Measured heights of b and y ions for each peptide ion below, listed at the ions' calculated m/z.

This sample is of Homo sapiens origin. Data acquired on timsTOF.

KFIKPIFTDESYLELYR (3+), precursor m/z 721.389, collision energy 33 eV
    (488.305,100%) b_8++
    (693.393,79%) y_5+
    (580.309,77%) y_4+
    (735.387,65%) b_12++
    (610.340,63%) b_10++
    (791.929,63%) b_13++
    (912.993,63%) b_15++
    (389.255,63%) b_3+
    (727.487,49%) b_6+
    (545.818,47%) b_9++
    (1090.630,46%) b_9+
    (823.409,46%) y_13++
    (451.266,42%) y_3+
    (653.856,41%) b_11++
    (428.732,40%) y_6++
    (856.451,37%) b_14++
    (943.999,36%) y_15++
    (338.182,34%) y_2+
    (718.341,33%) y_11++
    (943.488,33%) y_7+
    (856.456,32%) y_6+
    (975.603,31%) b_8+
    (874.555,27%) b_7+
    (1288.606,27%) y_10+
    (517.350,23%) b_4+
    (1187.558,22%) y_9+
    (1072.531,18%) y_8+
    (1219.672,15%) b_10+

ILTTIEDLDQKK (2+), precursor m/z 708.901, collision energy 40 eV
    (875.447,100%) y_7+
    (746.404,89%) y_6+
    (1089.579,80%) y_9+
    (988.531,67%) y_8+
    (403.266,59%) y_3+
    (429.271,55%) b_4+
    (518.293,53%) y_4+
    (275.208,52%) y_2+
    (1142.594,51%) b_10+
    (227.175,50%) b_2+
    (1303.710,29%) y_11+
    (542.355,28%) b_5+
    (1190.626,23%) y_10+
    (786.424,17%) b_7+
    (631.377,8%) y_5+

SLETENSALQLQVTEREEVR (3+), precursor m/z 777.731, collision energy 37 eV
    (1001.514,100%) y_17++
    (829.447,75%) y_14++
    (1066.035,70%) y_18++
    (509.270,69%) y_8++
    (431.214,67%) b_4+
    (274.187,65%) y_2+
    (629.841,62%) y_10++
    (886.469,57%) y_15++
    (330.166,46%) b_3+
    (532.273,46%) y_4+
    (688.374,45%) y_5+
    (785.931,44%) y_13++
    (750.412,40%) y_12++
    (573.299,38%) y_9++
    (693.870,38%) y_11++
    (761.331,27%) b_7+
    (950.990,14%) y_16++
    (560.256,10%) b_5+
    (1314.654,10%) b_12+
    (832.368,6%) b_8+

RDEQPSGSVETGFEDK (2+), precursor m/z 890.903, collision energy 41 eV
    (696.320,100%) y_6+
    (529.237,81%) b_4+
    (595.272,53%) y_5+
    (1085.486,51%) b_10+
    (401.178,49%) b_3+
    (626.289,46%) b_5+
    (857.375,30%) b_8+
    (825.362,23%) y_7+
    (956.443,16%) b_9+

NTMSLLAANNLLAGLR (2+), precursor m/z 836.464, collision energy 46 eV
    (1012.590,100%) y_10+
    (941.553,77%) y_9+
    (870.516,57%) y_8+
    (529.346,52%) y_5+
    (347.138,50%) b_3+
    (731.376,44%) b_7+
    (416.262,41%) y_4+
    (216.098,32%) b_2+
    (547.254,32%) b_5+
    (1125.674,31%) y_11+
    (434.170,26%) b_4+
    (642.430,24%) y_6+
    (288.203,21%) y_2+
    (660.339,21%) b_6+
    (1143.583,20%) b_11+
    (802.413,20%) b_8+
    (756.473,16%) y_7+
    (345.224,15%) y_3+
    (1456.830,13%) y_14+
    (1325.790,13%) y_13+
    (1238.758,9%) y_12+
    (1030.499,9%) b_10+

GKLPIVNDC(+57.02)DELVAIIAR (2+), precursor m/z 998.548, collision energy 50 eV
    (472.324,100%) y_4+
    (999.583,76%) y_9+
    (543.361,59%) y_5+
    (1159.614,59%) y_10+
    (299.208,53%) b_3+
    (1274.641,52%) y_11+
    (884.556,51%) y_8+
    (997.514,42%) b_9+
    (608.413,41%) b_6+
    (755.514,37%) y_7+
    (1388.684,31%) y_12+
    (359.240,21%) y_3+
    (837.483,19%) b_8+

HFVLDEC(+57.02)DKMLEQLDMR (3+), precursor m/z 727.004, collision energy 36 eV
    (947.939,100%) y_15++
    (518.252,93%) y_8++
    (612.314,77%) b_5+
    (306.159,72%) y_2+
    (694.820,67%) b_11++
    (791.372,66%) y_6+
    (937.427,57%) b_15++
    (582.299,56%) y_9++
    (759.342,54%) b_12++
    (898.405,49%) y_14++
    (823.371,48%) b_13++
    (384.203,48%) b_3+
    (719.828,44%) y_11++
    (904.456,44%) y_7+
    (1021.473,43%) y_16++
    (741.357,40%) b_6+
    (662.329,39%) y_5+
    (534.270,35%) y_4+
    (901.387,33%) b_7+
    (285.135,33%) b_2+
    (784.349,31%) y_12++
    (572.758,31%) b_9++
    (638.278,29%) b_10++
    (497.287,28%) b_4+
    (1016.414,28%) b_8+
    (1163.591,27%) y_9+
    (1035.496,24%) y_8+
    (1144.509,23%) b_9+
    (371.182,21%) b_6++
    (879.913,21%) b_14++
    (1438.649,18%) y_11+
    (421.186,13%) y_3+
    (841.863,7%) y_13++

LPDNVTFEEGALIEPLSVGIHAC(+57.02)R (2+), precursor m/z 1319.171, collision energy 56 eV
    (787.398,100%) b_7+
    (713.351,92%) y_6+
    (1045.484,83%) b_9+
    (539.282,64%) b_5+
    (1238.631,64%) y_11+
    (916.441,53%) b_8+
    (543.246,52%) y_4+
    (1102.505,46%) b_10+
    (1109.588,42%) y_10+

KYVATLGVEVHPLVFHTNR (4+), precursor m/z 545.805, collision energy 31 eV
    (983.542,100%) y_8+
    (674.337,54%) y_5+
    (752.905,47%) y_13++
    (492.275,35%) y_8++
    (560.804,29%) y_9++
    (886.489,25%) y_7+
    (563.319,25%) b_5+
    (773.405,23%) y_6+
    (390.210,22%) y_3+
    (527.268,20%) y_4+
    (674.860,19%) y_11++
    (733.424,18%) b_7+
    (859.970,15%) y_15++
    (1120.601,15%) y_9+
    (809.447,15%) y_14++
    (832.493,13%) b_8+
    (896.001,13%) b_16++
    (462.271,12%) b_4+
    (599.335,11%) b_11++
    (895.489,11%) y_16++
    (724.394,10%) y_12++
    (961.535,10%) b_9+
    (391.234,9%) b_3+
    (292.166,9%) b_2+
    (337.672,9%) y_5++
    (610.338,8%) y_10++
    (387.206,8%) y_6++
    (264.138,7%) y_4++
    (647.861,6%) b_12++
    (753.938,6%) b_14++
    (443.748,5%) y_7++
    (289.162,5%) y_2+
    (945.023,4%) y_17++
    (1060.604,4%) b_10+
    (1219.669,4%) y_10+
    (946.525,4%) b_17++
    (827.472,4%) b_15++
    (481.271,3%) b_9++
    (530.805,3%) b_10++
    (676.403,3%) b_6+
    (416.750,3%) b_8++
    (1348.712,3%) y_11+
    (1197.663,3%) b_11+
    (367.216,2%) b_7++
    (704.403,1%) b_13++